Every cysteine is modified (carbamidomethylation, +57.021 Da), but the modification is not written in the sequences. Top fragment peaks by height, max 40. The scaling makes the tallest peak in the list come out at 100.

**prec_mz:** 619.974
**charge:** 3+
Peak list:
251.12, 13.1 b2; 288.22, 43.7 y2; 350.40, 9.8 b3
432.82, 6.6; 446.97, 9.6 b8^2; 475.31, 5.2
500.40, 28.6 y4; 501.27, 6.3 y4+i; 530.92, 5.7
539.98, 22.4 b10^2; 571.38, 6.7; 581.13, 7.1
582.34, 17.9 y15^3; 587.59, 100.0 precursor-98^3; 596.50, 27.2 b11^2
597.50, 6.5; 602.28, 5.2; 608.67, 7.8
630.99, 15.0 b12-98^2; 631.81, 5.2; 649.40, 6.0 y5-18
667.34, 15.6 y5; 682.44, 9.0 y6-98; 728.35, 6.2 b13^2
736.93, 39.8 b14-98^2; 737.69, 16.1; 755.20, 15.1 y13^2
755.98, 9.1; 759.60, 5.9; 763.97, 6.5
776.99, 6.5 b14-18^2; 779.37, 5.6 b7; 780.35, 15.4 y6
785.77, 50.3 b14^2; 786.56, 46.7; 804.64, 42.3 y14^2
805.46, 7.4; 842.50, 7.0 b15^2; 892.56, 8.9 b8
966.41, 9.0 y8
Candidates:
#1 LHVKDGELGELS[Phospho]PDIR | high
Mods: phosphorylation on S12; Formula: C77H129N22O29P; Monoisotopic mass: 1856.9033 Da; Matched intensity: 78%; Bonds covered: 11 of 15; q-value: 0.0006; Residues the ladder does not order: K4-E7, G9-E10

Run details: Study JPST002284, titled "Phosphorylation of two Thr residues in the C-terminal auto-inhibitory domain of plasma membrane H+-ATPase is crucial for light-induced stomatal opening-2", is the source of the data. The sample derives from Arabidopsis thaliana. Experimental condition: material: guard cell protoplasts; extract: phosphopeptide enrichment (HAMMOC titania). The protease used was trypsin. The mass spectrometer used for acquisition was LTQ Orbitrap. The fragment scans are low resolution (about ±0.5 m/z).